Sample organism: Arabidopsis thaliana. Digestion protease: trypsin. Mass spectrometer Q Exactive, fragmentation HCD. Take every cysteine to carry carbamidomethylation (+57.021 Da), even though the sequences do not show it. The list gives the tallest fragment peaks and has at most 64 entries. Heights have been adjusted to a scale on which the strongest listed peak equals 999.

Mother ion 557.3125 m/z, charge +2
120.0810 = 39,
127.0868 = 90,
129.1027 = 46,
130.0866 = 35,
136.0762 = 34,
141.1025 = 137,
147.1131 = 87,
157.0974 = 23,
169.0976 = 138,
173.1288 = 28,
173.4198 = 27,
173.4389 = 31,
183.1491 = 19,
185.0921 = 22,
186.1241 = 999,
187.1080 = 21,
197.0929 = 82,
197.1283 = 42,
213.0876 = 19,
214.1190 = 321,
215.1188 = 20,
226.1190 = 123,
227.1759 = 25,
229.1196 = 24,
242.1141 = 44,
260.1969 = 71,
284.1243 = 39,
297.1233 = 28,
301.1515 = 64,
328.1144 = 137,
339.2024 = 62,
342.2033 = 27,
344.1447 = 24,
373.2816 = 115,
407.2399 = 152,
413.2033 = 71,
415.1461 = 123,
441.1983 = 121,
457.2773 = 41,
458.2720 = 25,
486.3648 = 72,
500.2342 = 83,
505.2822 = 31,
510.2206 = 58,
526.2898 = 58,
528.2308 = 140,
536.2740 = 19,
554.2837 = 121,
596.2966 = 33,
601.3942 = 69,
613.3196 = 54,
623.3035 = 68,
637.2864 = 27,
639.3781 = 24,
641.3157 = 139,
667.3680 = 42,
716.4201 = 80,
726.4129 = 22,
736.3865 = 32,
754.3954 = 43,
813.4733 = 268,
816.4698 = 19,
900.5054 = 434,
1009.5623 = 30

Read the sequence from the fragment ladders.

In neutral form, the 2+ precursor at m/z 557.3125 has a mass of 1112.610 Da.

y ions, from the C-terminus, starting at water plus a proton (19.018):
y1 147.1131: +128.0953 = K
y2 260.1969: +113.0838 = L/I
y3 373.2816: +113.0847 = L/I
y4 486.3648: +113.0832 = L/I
y5 601.3942: +115.0294 = D
y6 716.4201: +115.0259 = D
y7 813.4733: +97.0532 = P
y8 900.5054: +87.0321 = S
From the last y ion to the intact peptide (MH+): 213.11 = a gap consistent with G + R, or N + V

Start at 1.007 (a proton) and follow the b series from the N-terminus:
b2 214.1190: +213.1117 = a gap consistent with G + R, or N + V
b3 301.1515: +87.0325 = S

These singly charged ions give only part of the sequence: (213.1117 Da)SPDDLLLK. Mass does not tell L from I, so L stands for either.

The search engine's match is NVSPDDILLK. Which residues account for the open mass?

NV weighs 213.111, for the gap of 213.1117.
Calculated mass 1112.608 Da; observed 1112.610 Da.

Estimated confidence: 99%
Identified fragments: 147.1131 is y1 | 260.1969 is y2 | 373.2816 is y3 | 486.3648 is y4 | 601.3942 is y5 | 716.4201 is y6 | 813.4733 is y7 | 407.2399 is y7++ | 900.5054 is y8 | 214.1190 is b2 | 301.1515 is b3 | 129.1027 is y1-H2O | 130.0866 is y1-NH3 | 197.0929 is b2-NH3 | 284.1243 is b3-NH3 | 186.1241 is a2 | 157.0974 is internal-SP-CO | 169.0976 is internal-VS-H2O | 185.0921 is internal-SP | 187.1080 is internal-VS | 213.0876 is internal-PD | 227.1759 is internal-IL | 229.1196 is internal-DI | 328.1144 is internal-PDD | 342.2033 is internal-DIL | 344.1447 is internal-DDI | 415.1461 is internal-SPDD | 441.1983 is internal-PDDI | 554.2837 is internal-PDDIL | 667.3680 is internal-PDDILL